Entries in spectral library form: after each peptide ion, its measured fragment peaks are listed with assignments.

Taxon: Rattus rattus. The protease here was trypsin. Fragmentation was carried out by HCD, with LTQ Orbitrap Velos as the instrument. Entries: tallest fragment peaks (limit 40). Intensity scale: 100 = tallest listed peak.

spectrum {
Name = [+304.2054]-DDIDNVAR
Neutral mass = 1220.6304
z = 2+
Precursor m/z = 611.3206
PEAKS
112.09   9 Imm-R-NH3
130.09   13
158.09   25 y1-NH3
158.12   40
175.12   99 y1
186.08   34
186.12   24 int. NV-CO
188.13   16
201.18   32
203.18   18
205.19   10
214.12   10 int. NV
219.19   10
229.13   19 y2-NH3
230.08   16 int. DN
239.10   18
246.16   13 y2
285.01   34
299.06   19
343.16   14 int. IDN
344.14   11 int. DID
345.22   9 y3
355.07   14
356.07   19
420.24   43 b1
429.09   21
442.24   21 y4-NH3
444.23   22
444.72   31
445.12   100
445.23   31
459.27   88 y4
535.26   68 b2
574.29   10 y5
648.35   11 b3
687.38   40 y6
763.38   32 b4
802.41   26 y7
877.42   26 b5
917.43   21
}
Match probability: 99%

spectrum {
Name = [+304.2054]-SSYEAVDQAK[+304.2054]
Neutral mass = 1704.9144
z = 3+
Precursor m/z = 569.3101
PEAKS
101.07   9 Imm-Q
102.06   19 Imm-E
133.06   14
136.08   44 Imm-Y
141.09   11
143.10   9
143.12   10
145.11   13
147.11   12
158.12   12
175.12   8
201.18   40
203.18   24
205.19   12
215.10   8 int. VD
219.19   26
221.19   14
223.20   7
244.09   15 int. DQ
305.21   10 intact tag
374.23   17
392.24   25 b1
420.24   13
421.24   18
429.09   11
444.76   8
445.12   84
451.32   54 y1
461.26   34 b2-H2O
479.27   37 b2
522.35   29 y2
614.34   24
624.33   20 b3-H2O
633.38   14 y3-NH3
642.34   45 b3
743.38   20 a4
765.44   9 y4
771.38   100 b4
814.42   10 a5
842.42   44 b5
}
Match probability: 99%

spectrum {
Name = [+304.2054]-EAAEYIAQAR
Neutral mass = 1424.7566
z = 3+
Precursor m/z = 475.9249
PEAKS
101.07   5 Imm-Q
102.06   20 Imm-E
136.08   100 Imm-Y
147.11   6
153.11   7
158.09   15 y1-NH3
175.12   35 y1
183.08   7 int. AE-H2O
200.10   18 int. AQ
201.09   6 int. AE
201.18   8
203.18   5
219.19   5
229.13   14 y2-NH3
246.16   9 y2
249.16   12 int. YI-CO
265.12   7
271.14   5 int. AQA
277.15   5 int. YI
339.18   5
340.16   7
357.19   7 y3-NH3
362.23   5
374.21   15 y3
406.26   6 a1
411.20   6
420.24   7
428.22   8 y4-NH3
429.09   10
434.25   81 b1
445.12   62
445.25   94 y4
505.29   65 b2
548.33   11 a3
558.34   35 y5
576.33   39 b3
677.37   9 a4
705.37   35 b4
721.40   16 y6
868.43   5 b5
}
Match probability: 99%

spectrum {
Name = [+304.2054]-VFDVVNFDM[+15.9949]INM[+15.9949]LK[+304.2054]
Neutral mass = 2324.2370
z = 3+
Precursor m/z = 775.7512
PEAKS
141.09   8
143.10   8
145.11   7
147.11   7
182.04   6
201.18   21
203.18   12
205.19   7
214.12   7 int. VN
219.19   17
221.19   11
223.20   6
233.13   10
234.12   7 int. NF-CO
262.09   11 int. NM[+15.9949]
262.12   12 int. NF
263.07   16 int. DM[+15.9949]
263.10   9 int. FD
305.21   13 intact tag
376.28   7 a1
377.15   13 int. NFD
383.22   8
404.28   57 b1
410.14   11 int. FDM[+15.9949]
451.32   68 y1
524.18   7 int. NFDM[+15.9949]
551.35   16 b2
563.32   7
564.40   40 y2
647.44   13 y3-CH4SO
666.37   100 b3
711.43   11 y3
737.45   8 a4
761.48   25 y4-CH4SO
765.44   78 b4
825.48   21 y4
864.51   50 b5
874.57   6 y5-CH4SO
978.55   31 b6
1240.65   7 b8
}
Match probability: 99%